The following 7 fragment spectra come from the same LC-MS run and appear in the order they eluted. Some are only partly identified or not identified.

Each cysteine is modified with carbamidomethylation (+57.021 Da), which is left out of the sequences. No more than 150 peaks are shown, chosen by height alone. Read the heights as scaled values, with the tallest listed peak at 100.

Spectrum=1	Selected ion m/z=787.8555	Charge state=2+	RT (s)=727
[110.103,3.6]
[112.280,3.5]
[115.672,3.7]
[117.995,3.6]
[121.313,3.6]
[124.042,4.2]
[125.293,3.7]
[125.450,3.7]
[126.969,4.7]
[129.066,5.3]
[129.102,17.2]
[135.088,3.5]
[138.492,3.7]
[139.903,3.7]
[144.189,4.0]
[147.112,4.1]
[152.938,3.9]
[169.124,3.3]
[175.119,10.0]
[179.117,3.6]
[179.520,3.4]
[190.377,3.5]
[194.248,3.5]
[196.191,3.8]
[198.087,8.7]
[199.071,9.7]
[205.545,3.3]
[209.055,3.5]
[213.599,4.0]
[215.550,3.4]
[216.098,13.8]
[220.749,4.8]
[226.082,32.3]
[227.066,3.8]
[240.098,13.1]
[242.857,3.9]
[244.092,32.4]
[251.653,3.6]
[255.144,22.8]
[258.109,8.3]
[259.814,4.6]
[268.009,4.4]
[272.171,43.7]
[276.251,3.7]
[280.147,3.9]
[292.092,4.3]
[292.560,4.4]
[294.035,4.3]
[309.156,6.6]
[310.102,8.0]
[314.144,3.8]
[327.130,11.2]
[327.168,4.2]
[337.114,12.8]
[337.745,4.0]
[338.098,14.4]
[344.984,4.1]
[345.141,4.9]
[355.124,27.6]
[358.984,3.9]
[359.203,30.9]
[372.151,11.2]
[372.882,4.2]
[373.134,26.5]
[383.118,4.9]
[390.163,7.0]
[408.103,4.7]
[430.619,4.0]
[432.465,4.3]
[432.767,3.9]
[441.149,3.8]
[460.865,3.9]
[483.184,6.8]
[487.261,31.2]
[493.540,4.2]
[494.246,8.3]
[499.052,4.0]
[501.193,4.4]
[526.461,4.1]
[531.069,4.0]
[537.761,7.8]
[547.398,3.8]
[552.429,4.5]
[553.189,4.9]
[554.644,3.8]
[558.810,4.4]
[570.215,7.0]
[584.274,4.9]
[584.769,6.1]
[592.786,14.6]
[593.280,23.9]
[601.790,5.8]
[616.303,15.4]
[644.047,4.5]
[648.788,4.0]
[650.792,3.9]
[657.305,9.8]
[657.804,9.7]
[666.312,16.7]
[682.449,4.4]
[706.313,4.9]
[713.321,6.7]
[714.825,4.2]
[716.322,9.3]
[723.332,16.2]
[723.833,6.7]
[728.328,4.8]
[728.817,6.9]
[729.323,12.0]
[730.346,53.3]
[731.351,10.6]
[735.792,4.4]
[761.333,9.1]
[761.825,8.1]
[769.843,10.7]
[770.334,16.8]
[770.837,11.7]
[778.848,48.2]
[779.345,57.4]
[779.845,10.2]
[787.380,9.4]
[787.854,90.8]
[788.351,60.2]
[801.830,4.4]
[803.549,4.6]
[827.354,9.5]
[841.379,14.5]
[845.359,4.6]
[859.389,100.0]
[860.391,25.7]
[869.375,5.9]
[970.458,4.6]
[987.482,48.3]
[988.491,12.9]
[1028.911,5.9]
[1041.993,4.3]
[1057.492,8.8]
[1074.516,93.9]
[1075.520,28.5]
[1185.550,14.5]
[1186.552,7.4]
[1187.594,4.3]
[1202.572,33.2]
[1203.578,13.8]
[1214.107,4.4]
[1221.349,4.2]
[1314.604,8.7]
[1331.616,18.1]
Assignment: ENEQSKENEQSPR
Reliability: 0.99
Annotation:
y1 175.119
a2 216.098
b2-H2O 226.082
b2-NH3 227.066
int(EQ-H2O) 240.098
b2 244.092
y2-NH3 255.144
int(EQ) 258.109
y2 272.171
a3 345.141
b3-H2O 355.124
y3 359.203
int(NEQ) 372.151
b3 373.134
b4-H2O 483.184
y4 487.261
y8++ 494.246
b4 501.193
y9++ 537.761
b5-H2O 570.215
y10-H2O++ 592.786
y10-NH3++ 593.280
y10++ 601.790
y5 616.303
y11-H2O++ 657.305
y11-H2O++ 13C 657.804
y11++ 666.312
y6-NH3 713.321
y12-NH3++ 714.825
b6 716.322
y12++ 723.332
y12++ 13C 723.833
y6 730.346
y6 13C 731.351
p-H2O++ 778.848
p-NH3++ 779.345
p-NH3++ 13C 779.845
p++ 787.854
p++ 13C 788.351
b7-H2O 827.354
y7-H2O 841.379
b7 845.359
y7 859.389
y7 13C 860.391
y8-NH3 970.458
y8 987.482
y8 13C 988.491
y9-NH3 1057.492
y9 1074.516
y9 13C 1075.520
y10-NH3 1185.550
y10-NH3 13C 1186.552
y10 1202.572
y10 13C 1203.578
y11 1331.616

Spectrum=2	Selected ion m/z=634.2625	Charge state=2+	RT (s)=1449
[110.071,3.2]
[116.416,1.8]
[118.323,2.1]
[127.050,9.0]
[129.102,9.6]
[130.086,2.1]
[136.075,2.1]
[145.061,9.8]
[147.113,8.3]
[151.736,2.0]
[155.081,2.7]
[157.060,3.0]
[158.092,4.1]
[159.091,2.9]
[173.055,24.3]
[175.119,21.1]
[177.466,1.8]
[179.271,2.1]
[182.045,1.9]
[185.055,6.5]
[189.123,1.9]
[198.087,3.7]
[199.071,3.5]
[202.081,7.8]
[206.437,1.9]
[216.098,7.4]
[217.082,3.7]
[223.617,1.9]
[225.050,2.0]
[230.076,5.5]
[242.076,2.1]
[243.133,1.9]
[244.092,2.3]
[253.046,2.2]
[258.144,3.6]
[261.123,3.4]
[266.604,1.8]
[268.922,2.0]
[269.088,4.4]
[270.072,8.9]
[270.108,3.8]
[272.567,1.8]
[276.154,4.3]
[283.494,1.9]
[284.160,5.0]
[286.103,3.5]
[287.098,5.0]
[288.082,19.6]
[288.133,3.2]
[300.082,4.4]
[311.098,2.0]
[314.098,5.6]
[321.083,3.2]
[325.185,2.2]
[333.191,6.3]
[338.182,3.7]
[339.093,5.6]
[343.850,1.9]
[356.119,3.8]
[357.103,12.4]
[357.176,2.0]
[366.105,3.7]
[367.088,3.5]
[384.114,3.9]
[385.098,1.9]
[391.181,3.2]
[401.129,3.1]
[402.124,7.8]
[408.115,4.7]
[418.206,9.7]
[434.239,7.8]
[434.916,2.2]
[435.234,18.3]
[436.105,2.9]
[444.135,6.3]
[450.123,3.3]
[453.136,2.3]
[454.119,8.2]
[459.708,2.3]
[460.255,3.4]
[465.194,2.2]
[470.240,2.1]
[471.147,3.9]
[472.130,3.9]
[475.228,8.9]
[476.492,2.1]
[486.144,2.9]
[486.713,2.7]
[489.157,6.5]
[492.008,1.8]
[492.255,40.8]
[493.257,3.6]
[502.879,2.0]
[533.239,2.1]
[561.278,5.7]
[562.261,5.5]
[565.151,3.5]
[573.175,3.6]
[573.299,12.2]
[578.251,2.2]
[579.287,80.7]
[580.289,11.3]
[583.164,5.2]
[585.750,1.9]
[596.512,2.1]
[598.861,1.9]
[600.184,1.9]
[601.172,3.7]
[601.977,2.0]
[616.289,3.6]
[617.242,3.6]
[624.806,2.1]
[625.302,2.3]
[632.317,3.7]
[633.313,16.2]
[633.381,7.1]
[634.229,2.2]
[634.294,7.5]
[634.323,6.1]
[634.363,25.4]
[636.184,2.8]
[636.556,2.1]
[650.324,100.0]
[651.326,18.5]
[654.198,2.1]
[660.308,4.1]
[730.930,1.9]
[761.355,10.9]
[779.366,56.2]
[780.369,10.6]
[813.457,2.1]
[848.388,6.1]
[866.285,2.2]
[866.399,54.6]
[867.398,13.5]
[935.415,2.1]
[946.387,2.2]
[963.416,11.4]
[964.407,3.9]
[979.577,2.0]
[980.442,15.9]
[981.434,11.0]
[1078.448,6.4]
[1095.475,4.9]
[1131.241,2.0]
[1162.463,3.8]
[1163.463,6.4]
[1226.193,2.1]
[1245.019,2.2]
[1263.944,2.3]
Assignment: DGN(+0.98)NSEASGPYR
Reliability: 0.80
Competing matches: DGNN(+0.98)SEASGPYR (prob. 0.15)
The doubt is over which residue is modified.
Annotation for the leading candidate:
imm(Y) 136.075
a2 145.061
int(GP) 155.081
y1-NH3 158.092
b2 173.055
y1 175.119
int(ASG-H2O) 198.087
int(SE-H2O) 199.071
int(NS) 202.081
int(ASG) 216.098
int(SE) 217.082
int(N(+0.98)N) 230.076
int(PY) 261.123
b3-H2O 270.072
int(GN(+0.98)N) 287.098
b3 288.082
y2 338.182
b4-H2O 384.114
b4-NH3 385.098
b4 402.124
y3-NH3 418.206
y3 435.234
b5-H2O 471.147
b5-NH3 472.130
y4-NH3 475.228
b5 489.157
y4 492.255
y4 13C 493.257
y5-H2O 561.278
y5-NH3 562.261
y5 579.287
y5 13C 580.289
b6-H2O 600.184
b6-NH3 601.172
y6-H2O 632.317
y6 650.324
y6 13C 651.326
y7-H2O 761.355
y7 779.366
y7 13C 780.369
y8-H2O 848.388
y8 866.399
y8 13C 867.398
y9-NH3 963.416
y9 980.442
y10-NH3 1078.448
y10 1095.475

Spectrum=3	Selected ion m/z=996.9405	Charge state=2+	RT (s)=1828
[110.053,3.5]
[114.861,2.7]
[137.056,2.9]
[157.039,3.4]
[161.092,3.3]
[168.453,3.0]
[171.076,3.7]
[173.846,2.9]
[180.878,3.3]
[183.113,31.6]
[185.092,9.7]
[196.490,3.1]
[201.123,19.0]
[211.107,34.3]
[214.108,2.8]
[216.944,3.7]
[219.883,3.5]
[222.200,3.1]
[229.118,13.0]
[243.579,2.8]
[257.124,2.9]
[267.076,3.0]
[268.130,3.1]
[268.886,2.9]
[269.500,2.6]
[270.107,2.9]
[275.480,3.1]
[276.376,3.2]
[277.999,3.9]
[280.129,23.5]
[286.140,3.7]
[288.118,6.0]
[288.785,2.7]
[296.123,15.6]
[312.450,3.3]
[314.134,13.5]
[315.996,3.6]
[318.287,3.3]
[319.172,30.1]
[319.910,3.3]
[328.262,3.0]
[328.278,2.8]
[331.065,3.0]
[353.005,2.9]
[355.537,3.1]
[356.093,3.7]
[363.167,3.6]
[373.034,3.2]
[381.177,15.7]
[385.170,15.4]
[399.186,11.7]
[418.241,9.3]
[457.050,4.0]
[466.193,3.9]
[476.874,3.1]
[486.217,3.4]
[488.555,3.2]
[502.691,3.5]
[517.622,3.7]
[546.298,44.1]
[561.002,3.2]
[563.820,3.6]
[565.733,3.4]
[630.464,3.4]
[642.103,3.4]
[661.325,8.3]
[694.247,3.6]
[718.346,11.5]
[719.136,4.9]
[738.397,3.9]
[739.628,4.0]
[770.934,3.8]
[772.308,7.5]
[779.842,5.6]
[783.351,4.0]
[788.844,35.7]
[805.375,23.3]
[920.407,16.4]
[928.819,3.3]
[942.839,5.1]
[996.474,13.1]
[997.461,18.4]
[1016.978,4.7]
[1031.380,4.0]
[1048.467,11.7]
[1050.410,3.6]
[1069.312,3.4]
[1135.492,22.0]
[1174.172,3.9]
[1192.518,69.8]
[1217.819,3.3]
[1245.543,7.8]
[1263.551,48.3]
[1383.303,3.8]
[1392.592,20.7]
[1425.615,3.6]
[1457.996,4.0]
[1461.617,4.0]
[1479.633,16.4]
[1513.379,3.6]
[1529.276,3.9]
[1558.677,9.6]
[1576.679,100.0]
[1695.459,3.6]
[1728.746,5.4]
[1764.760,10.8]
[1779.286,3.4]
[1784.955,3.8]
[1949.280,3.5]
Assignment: (+42.01)-SVSTPSEAGSQDSGDGAVGSR
Reliability: 0.99
Annotation:
int(PS) 185.092
a2 201.123
b2-H2O 211.107
b2 229.118
int(STP-H2O) 268.130
int(SEA-H2O) 270.107
int(STP) 286.140
int(SEA) 288.118
int(PSE-H2O) 296.123
int(PSE) 314.134
y3 319.172
int(PSEA) 385.170
b4-H2O 399.186
y4 418.241
y6 546.298
y7 661.325
y8 718.346
y17-H2O++ 779.842
b8-H2O 783.351
y17++ 788.844
y9 805.375
y10 920.407
y11 1048.467
y12 1135.492
y13 1192.518
y14-H2O 1245.543
y14 1263.551
y15 1392.592
y16-H2O 1461.617
y16 1479.633
y17-H2O 1558.677
y17 1576.679
y19 1764.760

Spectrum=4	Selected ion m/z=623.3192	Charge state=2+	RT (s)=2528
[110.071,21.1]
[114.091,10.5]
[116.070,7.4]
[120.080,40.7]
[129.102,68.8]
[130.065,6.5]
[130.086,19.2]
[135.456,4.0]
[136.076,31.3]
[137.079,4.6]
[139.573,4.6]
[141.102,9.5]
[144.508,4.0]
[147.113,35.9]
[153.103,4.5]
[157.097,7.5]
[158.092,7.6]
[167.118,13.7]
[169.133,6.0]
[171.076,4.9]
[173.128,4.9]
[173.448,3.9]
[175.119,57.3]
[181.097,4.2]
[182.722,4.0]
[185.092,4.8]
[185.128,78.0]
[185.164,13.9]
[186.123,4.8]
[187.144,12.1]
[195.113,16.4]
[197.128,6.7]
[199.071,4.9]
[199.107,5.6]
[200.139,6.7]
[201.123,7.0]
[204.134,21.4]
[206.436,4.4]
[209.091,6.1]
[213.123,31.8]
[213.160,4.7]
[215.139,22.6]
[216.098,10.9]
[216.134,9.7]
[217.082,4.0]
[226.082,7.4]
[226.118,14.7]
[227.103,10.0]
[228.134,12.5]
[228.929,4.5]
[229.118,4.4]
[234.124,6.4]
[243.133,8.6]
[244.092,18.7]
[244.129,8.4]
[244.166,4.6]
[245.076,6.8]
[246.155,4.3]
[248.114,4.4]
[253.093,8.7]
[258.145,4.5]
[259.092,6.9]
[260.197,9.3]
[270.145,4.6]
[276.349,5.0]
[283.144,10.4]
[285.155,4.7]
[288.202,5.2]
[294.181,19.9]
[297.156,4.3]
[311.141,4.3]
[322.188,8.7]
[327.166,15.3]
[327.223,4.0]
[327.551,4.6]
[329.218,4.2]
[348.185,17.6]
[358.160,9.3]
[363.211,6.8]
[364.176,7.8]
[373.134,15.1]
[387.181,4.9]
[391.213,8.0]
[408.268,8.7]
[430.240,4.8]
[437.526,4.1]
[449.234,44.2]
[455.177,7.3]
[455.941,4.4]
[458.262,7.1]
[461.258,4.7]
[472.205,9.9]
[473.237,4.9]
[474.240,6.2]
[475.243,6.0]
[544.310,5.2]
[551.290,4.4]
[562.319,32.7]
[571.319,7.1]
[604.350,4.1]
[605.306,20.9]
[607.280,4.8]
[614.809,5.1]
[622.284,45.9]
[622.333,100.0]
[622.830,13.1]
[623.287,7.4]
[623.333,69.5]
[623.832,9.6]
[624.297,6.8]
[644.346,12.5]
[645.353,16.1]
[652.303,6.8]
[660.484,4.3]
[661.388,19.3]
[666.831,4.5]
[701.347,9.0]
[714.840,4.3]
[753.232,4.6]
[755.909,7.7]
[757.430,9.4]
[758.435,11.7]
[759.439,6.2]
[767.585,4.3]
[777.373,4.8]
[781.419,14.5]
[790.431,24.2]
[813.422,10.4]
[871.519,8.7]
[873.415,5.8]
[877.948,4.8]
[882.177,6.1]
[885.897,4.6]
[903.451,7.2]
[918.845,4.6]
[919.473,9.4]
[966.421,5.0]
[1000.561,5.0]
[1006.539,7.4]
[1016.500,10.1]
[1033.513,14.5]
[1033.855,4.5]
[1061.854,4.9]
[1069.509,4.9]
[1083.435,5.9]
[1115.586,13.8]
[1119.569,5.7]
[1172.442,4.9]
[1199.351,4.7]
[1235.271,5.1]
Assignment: (+42.01)-GLNEEVITGSGK
Reliability: 0.99
Annotation:
y1-H2O 129.102
y1-NH3 130.086
y1 147.113
a2 185.128
y2-H2O 186.123
b2-H2O 195.113
y2 204.134
b2 213.123
b3 327.166
y4 348.185
int(EEV) 358.160
int(NEE) 373.134
y5 449.234
int(NEEV) 472.205
y6-H2O 544.310
y6 562.319
p-NH3++ 614.809
y7 661.388
y8 790.431
y9 919.473
y10 1033.513

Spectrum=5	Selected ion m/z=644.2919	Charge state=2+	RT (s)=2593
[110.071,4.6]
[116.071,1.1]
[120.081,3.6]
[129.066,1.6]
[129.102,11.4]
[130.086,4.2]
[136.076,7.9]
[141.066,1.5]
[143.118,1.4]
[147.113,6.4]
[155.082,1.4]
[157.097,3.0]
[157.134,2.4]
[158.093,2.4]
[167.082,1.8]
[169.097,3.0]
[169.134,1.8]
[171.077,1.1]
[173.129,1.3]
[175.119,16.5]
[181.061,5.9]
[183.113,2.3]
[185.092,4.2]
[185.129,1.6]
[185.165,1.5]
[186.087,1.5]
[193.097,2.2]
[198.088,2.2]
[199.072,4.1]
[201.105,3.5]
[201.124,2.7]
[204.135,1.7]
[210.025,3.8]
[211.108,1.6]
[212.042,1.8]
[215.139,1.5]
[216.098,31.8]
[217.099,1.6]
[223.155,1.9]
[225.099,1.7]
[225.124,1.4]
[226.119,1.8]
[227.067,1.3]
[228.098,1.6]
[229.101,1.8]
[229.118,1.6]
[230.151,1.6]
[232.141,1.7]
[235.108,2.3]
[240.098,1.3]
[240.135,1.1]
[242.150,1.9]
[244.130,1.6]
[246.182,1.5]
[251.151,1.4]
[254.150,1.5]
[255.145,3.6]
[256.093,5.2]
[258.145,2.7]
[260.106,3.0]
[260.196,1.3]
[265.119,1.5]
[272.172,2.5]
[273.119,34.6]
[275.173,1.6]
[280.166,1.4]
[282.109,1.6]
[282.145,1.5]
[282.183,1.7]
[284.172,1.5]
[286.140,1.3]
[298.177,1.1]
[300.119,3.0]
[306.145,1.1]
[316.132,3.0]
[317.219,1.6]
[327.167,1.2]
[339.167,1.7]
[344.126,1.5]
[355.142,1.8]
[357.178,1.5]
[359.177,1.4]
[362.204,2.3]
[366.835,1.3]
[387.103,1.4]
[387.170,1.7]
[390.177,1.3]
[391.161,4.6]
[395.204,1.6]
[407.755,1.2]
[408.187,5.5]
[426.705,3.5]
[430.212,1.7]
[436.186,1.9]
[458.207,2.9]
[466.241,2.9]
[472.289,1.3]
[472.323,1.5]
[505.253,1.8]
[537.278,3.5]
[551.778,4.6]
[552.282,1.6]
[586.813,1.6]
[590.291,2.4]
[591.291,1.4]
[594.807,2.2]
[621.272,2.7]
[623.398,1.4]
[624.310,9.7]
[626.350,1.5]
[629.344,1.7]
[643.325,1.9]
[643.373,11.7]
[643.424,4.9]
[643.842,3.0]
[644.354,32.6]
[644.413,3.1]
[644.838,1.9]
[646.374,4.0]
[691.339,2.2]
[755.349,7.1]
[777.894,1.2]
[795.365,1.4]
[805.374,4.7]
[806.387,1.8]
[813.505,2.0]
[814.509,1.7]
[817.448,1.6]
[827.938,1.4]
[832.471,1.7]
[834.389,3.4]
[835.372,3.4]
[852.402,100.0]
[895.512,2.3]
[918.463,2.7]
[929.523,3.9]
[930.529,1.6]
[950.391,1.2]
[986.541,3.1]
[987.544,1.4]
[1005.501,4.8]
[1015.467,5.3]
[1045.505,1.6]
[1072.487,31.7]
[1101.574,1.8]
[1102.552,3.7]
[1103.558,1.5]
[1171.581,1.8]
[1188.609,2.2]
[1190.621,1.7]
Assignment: SQGYPMSAAYGR
Reliability: 0.99
Annotation:
imm(Y) 136.076
y1-NH3 158.093
y1 175.119
int(QG) 186.087
b2-H2O 198.088
b2-NH3 199.072
int(PM-CO) 201.105
b2 216.098
b2 13C 217.099
int(PM) 229.101
y2 232.141
int(AY) 235.108
b3-NH3 256.093
b3 273.119
int(AAY) 306.145
int(PMS) 316.132
int(PMSA) 387.170
y3 395.204
a4 408.187
y8++ 426.705
b4 436.186
int(PMSAA) 458.207
y4 466.241
y5 537.278
int(PMSAAY) 621.272
y6 624.310
y7 755.349
y8-H2O 834.389
y8-NH3 835.372
y8 852.402
y9 1015.467
y10 1072.487

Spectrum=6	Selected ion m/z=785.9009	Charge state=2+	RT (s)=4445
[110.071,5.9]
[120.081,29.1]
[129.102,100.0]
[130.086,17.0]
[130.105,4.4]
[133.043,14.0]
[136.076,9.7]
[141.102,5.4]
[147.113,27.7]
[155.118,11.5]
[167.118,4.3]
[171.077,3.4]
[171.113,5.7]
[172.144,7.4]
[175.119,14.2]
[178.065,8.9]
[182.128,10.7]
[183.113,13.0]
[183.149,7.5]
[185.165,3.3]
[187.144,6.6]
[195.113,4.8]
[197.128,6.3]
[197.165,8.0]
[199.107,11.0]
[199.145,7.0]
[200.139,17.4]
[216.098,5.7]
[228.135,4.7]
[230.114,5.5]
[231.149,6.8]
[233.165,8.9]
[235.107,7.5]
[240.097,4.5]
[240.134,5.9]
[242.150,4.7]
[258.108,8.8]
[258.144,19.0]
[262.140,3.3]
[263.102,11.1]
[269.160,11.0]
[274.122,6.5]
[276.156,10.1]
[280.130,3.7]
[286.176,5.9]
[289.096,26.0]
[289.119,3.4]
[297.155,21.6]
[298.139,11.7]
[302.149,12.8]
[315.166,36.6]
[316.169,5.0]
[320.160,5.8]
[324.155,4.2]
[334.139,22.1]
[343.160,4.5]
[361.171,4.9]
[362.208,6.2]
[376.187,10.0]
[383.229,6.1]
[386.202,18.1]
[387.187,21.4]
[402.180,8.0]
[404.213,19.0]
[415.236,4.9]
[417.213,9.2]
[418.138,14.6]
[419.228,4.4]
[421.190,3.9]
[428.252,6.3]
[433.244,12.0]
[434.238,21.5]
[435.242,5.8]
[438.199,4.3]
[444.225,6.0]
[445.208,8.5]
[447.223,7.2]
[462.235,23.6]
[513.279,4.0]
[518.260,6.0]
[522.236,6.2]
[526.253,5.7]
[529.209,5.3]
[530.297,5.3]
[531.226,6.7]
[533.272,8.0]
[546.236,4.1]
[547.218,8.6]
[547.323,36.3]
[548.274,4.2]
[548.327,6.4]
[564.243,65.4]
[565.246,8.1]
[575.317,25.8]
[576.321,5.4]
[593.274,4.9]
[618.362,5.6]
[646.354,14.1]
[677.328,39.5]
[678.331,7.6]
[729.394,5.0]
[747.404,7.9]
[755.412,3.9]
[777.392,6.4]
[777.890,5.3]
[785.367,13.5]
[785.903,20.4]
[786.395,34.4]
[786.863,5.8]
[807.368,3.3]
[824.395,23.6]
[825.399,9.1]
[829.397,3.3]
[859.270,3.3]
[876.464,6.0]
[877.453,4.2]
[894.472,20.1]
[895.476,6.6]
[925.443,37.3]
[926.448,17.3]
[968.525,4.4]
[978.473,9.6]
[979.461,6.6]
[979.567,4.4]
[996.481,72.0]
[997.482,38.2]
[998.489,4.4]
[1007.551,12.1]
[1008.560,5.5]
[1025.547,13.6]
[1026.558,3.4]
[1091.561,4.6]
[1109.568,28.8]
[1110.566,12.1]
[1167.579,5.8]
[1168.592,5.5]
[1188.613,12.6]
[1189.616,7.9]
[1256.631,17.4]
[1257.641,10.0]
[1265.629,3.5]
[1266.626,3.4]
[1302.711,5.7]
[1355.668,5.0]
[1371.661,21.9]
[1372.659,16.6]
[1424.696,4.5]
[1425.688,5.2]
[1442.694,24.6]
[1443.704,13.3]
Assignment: KADFIATFLCQEK
Reliability: 0.99
Annotation:
imm(F) 120.081
y1-H2O 129.102
y1-NH3 130.086
y1-H2O 13C 130.105
imm(C(cam)) 133.043
y1 147.113
a2 172.144
b2-H2O 182.128
b2-NH3 183.113
b2 200.139
int(QE-CO) 230.114
int(DF-CO) 235.107
int(QE-H2O) 240.097
int(QE) 258.108
y2-H2O 258.144
int(DF) 263.102
int(LC) 274.122
y2 276.156
int(IAT) 286.176
int(CQ) 289.096
b3-H2O 297.155
b3-NH3 298.139
int(ATF-H2O) 302.149
b3 315.166
b3 13C 316.169
int(ATF) 320.160
int(ADF) 334.139
int(TFL) 362.208
int(DFI) 376.187
y3-H2O 386.202
y3-NH3 387.187
int(LCQ) 402.180
y3 404.213
int(CQE) 418.138
int(FLC) 421.190
int(FIAT) 433.244
a4 434.238
a4 13C 435.242
b4-H2O 444.225
b4-NH3 445.208
int(ADFI) 447.223
b4 462.235
int(TFLC) 522.236
int(LCQE) 531.226
y4-H2O 546.236
y4-NH3 547.218
a5 547.323
a5 13C 548.327
y4 564.243
y4 13C 565.246
b5 575.317
b5 13C 576.321
a6 618.362
b6 646.354
y5 677.328
y5 13C 678.331
b7-H2O 729.394
b7 747.404
p-NH3++ 777.392
p-NH3++ 13C 777.890
p++ 785.903
y6-NH3 807.368
y6 824.395
y6 13C 825.399
b8-H2O 876.464
b8 894.472
b8 13C 895.476
y7 925.443
y7 13C 926.448
y8-H2O 978.473
y8-NH3 979.461
y8 996.481
y8 13C 997.482
y8 13C2 998.489
b9 1007.551
b9 13C 1008.560
y9-H2O 1091.561
y9 1109.568
y9 13C 1110.566
b10 1167.579
b10 13C 1168.592
y10 1256.631
y10 13C 1257.641
y11 1371.661
y11 13C 1372.659
b12 1424.696
b12 13C 1425.688
y12 1442.694
y12 13C 1443.704

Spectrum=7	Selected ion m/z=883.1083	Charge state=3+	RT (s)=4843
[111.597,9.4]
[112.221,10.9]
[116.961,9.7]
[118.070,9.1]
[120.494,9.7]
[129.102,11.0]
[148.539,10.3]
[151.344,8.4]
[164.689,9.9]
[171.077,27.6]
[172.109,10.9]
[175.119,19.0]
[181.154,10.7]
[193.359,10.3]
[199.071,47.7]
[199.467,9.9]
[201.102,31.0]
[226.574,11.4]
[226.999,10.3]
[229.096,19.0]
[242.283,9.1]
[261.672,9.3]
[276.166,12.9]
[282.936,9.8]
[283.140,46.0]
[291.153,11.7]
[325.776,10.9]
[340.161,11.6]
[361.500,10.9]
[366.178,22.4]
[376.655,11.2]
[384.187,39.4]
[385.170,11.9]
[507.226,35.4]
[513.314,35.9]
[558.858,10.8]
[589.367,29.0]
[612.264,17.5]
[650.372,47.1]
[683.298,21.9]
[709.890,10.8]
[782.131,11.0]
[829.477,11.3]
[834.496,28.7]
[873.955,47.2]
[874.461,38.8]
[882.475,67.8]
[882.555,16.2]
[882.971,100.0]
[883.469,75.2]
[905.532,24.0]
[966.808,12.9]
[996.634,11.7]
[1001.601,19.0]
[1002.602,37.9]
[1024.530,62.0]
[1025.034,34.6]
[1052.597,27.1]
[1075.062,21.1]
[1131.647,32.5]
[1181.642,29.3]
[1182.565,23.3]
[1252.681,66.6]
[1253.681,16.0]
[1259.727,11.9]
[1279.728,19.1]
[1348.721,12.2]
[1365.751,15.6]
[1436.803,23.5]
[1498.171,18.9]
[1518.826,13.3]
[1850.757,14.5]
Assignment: (+42.01)-SSPGQTPEEGAQALAEFAALHGPALR
Reliability: 0.90
Annotation:
y1 175.119
b2-H2O 199.071
int(PGQ) 283.140
int(PGQT) 384.187
y5 513.314
int(PEEGAQ) 612.264
y6 650.372
y8 834.496
y9 905.532
y20++ 1024.530
y20++ 13C 1025.034
y10 1052.597
y21++ 1075.062
y11 1181.642
y12 1252.681
y12 13C 1253.681
y13 1365.751
y14 1436.803

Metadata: The biological material was derived from Homo sapiens. Recorded for this sample: clinical group: histologically normal; time: adult; material: ovary; extract: SDS-PAGE gel protein fractionation; method: gel fractionation, LTQ Orbitrap Elite; fraction: 11. Peptides were generated by digestion with trypsin. The technique used to fragment the peptides was HCD.